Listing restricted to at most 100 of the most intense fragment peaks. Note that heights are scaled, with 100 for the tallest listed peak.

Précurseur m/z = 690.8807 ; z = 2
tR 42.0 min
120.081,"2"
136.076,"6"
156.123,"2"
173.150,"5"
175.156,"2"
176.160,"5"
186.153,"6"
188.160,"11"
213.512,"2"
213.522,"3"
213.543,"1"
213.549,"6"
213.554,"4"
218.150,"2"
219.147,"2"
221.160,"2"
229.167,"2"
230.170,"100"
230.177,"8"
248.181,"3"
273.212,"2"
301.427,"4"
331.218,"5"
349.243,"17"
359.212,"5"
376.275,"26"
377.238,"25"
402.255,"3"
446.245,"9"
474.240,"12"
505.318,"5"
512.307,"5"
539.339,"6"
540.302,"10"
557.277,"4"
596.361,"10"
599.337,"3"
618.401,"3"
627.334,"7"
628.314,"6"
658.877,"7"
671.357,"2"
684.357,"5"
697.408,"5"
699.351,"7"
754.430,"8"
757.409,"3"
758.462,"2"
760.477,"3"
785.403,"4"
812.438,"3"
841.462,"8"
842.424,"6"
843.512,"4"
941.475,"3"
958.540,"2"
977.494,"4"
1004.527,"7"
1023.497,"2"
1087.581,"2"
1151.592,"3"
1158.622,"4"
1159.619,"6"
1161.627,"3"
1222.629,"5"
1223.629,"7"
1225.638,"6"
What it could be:
#1 [+229.1629]-FYSGTGYK[+229.1629], confident
Formula: C60[13C]8H99N11[15N]2O17; Monoisotopic mass: 1379.7491 Da; Bond coverage: 7 of 7; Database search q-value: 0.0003; Protein: V-type proton ATPase subunit a (Tcirg1, Q91W06); Location: 816-823; Protein's organism: Mus musculus; Neutral mass: 1379.747 Da; Order not fixed by the main ion series: none
Fragment assignments: 230.170 cleaved tag | 376.275 y1+ | 377.238 b1+ | 349.243 a1+ | 540.302 b2+ | 596.361 y3+ | 754.430 y5+ | 841.462 y6+ | 1004.527 y7+ | 627.334 b3+ | 136.076 immonium Y | 842.424 b6+ | 539.339 y2+ | 684.357 b4+ | 512.307 a2+ | 697.408 y4+ | 785.403 b5+ | 599.337 a3+ | 757.409 a5+ | 120.081 immonium F

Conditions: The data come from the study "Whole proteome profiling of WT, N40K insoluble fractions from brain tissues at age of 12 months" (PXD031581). The analysed material came from Mus musculus. Digestion protease: trypsin. Note that the data were acquired on Q Exactive HF with HCD fragmentation.